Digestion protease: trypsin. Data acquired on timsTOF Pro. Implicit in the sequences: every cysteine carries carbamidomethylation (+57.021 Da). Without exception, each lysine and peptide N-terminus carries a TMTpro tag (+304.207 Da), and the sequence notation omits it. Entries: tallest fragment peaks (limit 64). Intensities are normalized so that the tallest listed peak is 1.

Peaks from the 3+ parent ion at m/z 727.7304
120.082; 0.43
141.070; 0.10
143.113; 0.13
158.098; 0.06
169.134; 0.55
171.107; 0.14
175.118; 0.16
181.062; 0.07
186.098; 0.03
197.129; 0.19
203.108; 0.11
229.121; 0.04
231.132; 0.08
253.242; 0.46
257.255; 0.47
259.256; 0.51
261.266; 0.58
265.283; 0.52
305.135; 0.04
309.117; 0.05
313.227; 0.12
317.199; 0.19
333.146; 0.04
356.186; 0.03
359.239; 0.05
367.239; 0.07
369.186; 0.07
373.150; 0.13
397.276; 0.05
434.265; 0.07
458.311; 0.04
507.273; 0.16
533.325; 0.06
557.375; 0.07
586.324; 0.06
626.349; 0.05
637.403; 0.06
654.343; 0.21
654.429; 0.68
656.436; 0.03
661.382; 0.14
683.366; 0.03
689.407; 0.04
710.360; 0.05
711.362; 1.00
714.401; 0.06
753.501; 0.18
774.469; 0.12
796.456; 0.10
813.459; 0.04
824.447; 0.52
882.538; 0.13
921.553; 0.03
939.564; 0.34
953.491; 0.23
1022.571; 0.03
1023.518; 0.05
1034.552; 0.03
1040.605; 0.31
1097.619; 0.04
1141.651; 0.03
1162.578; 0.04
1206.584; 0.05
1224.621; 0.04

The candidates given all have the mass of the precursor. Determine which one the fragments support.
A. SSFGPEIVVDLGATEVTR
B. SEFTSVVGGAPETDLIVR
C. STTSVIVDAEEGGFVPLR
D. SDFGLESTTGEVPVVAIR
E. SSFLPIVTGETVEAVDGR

Choice D, SDFGLESTTGEVPVVAIR. Matching b and y ions: 3 for A, 1 for B, 1 for C, 15 for D and 2 for E.

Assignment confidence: confident, 99%
Fragment matches: y1 at 175.118 | y3 at 359.239 | y4 at 458.311 | y5 at 557.375 | y6 at 654.429 | y7 at 753.501 | y8 at 882.538 | y9 at 939.564 | y10 at 1040.605 | y11 at 1141.651 | b2 at 507.273 | b3 at 654.343 | b4 at 711.362 | b5 at 824.447 | b6 at 953.491 | y6-NH3 at 637.403 | y9-H2O at 921.553 | b9-H2O at 1224.621 | a3 at 626.349 | a4 at 683.366 | a5 at 796.456 | VP-CO internal at 169.134 | VP internal at 197.129 | Imm-F at 120.082